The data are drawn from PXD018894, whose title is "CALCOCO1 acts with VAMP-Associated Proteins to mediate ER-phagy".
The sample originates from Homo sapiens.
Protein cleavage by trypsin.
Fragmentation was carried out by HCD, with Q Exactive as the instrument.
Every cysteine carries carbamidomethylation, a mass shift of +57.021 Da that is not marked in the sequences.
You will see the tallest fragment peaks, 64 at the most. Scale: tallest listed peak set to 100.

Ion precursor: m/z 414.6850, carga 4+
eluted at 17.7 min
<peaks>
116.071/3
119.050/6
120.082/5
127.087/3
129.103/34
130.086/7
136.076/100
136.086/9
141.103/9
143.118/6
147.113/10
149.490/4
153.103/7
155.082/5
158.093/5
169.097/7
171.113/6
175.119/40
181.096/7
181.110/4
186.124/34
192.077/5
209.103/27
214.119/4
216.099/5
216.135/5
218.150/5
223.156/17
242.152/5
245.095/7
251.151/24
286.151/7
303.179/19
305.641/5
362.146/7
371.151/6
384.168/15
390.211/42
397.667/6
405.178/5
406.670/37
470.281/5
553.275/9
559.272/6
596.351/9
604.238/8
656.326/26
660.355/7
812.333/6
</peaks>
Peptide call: AHYTHSDYQYSQR
Estimated probability: 0.99
Modified residues: none
Molecular formula: C72H98N22O24
Intensity explained: 49%
Cleavages seen: 7 of 12
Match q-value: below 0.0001
Source protein: Plakophilin-2 (PKP2, Q99959)
Protein's organism: Homo sapiens
Neutral mass: 1654.711 Da
Residues whose order the peaks leave open: A1-H2, Y3-H5, S6-D7, Y8-Q9
Peak annotations:
- y1+, 175.119
- y2+, 303.179
- y3+, 390.211
- y4+, 553.275
- b2+, 209.103
- b5++, 305.641
- b7+, 812.333
- b7++, 406.670
- y1-NH3+, 158.093
- y2-NH3+, 286.151
- b7-H2O++, 397.667
- a2+, 181.110
- internal SQ, 216.099
- Imm-Y, 136.076